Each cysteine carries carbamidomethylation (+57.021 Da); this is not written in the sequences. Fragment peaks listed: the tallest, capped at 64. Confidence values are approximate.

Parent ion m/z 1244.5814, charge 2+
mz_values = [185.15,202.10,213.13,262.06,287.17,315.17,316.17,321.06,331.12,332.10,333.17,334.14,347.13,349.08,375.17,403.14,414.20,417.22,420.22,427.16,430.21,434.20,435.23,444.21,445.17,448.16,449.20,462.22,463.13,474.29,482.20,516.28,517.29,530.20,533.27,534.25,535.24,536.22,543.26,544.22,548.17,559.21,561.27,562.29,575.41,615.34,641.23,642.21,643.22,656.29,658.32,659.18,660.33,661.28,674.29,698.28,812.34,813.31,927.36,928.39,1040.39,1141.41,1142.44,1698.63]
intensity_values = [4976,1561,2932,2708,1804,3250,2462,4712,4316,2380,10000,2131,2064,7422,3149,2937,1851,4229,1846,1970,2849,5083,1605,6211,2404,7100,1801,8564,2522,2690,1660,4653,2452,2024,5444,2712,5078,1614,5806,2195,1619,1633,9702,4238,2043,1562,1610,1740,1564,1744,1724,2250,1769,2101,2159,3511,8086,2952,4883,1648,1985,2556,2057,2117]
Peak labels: {"333.17": "y2", "448.16": "y3", "535.24": "y4", "698.28": "y5", "812.34": "y6", "927.36": "y7", "1040.39": "y8", "1141.41": "y9", "213.13": "b2", "414.20": "b5", "561.27": "b6", "674.29": "b7", "315.17": "y2-18", "430.21": "y3-18", "1698.63": "y14-17", "543.26": "b6-18", "656.29": "b7-18", "185.15": "a2", "533.27": "a6", "449.20": "y3 iso1", "536.22": "y4 iso1", "544.22": "b6-18 iso1", "562.29": "b6 iso1", "813.31": "y6 iso1", "928.39": "y7 iso1", "1142.44": "y9 iso1"}
Proposed sequence: VISGGFLVQDTDDTIDNYSDWK 99%
Modifications: none; Chemical formula: C110H162N26O40; Calculated mass: 2487.1442 Da; Precursor error: +1.6 ppm; Explained intensity: 49%; Bonds covered: 12 of 21; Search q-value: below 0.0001; Protein match: Bifunctional purine biosynthesis protein PurH (purH, Q116T4); Residues: 372-393; Protein's organism: Trichodesmium erythraeum; Order not fixed by the main ion series: V1-I2, S3-G5, V8-D13, W21-K22

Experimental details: Material from Trichodesmium erythraeum IMS101 was analysed. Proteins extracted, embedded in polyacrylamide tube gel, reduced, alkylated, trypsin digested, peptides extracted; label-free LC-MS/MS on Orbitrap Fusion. The digestion used trypsin. Acquisition was done on Orbitrap Fusion. MS2 resolution: low (0.5 m/z tolerance).